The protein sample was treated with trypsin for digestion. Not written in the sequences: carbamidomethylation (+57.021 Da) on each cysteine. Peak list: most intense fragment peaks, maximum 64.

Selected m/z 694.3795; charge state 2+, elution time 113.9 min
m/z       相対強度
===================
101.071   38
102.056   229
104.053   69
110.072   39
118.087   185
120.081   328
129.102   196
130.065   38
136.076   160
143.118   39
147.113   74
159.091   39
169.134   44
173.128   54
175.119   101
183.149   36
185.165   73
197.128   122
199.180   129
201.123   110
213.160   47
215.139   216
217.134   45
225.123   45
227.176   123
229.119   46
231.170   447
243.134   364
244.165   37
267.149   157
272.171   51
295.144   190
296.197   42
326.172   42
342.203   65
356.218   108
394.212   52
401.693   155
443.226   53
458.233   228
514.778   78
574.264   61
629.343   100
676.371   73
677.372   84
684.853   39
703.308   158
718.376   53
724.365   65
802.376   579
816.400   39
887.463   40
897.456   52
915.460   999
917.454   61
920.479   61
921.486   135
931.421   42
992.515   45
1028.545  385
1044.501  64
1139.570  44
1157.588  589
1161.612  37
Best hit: KGDAAMEVLIELV
Reliability: confident, 99%
Mass error: +1.1 ppm
Share of listed intensity explained: 66%
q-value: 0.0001
What each peak is: 102.056: immonium E, 104.053: immonium M, 118.087: y1, 199.180: internal-LI-28, 201.123: internal-EV-28, 213.160: y2-18, 215.139: internal-IE-28, 225.123: internal-IE-18, 227.176: internal-LI, 229.119: internal-EV, 231.170: y2, 243.134: internal-IE, 342.203: y3-18, 356.218: internal-LIE, 401.693: b8(2+), 443.226: b5, 458.233: b9(2+), 514.778: b10(2+), 574.264: b6, 703.308: b7, 802.376: b8, 887.463: a9, 897.456: b9-18, 915.460: b9, 1028.545: b10, 1139.570: b11-18, 1157.588: b11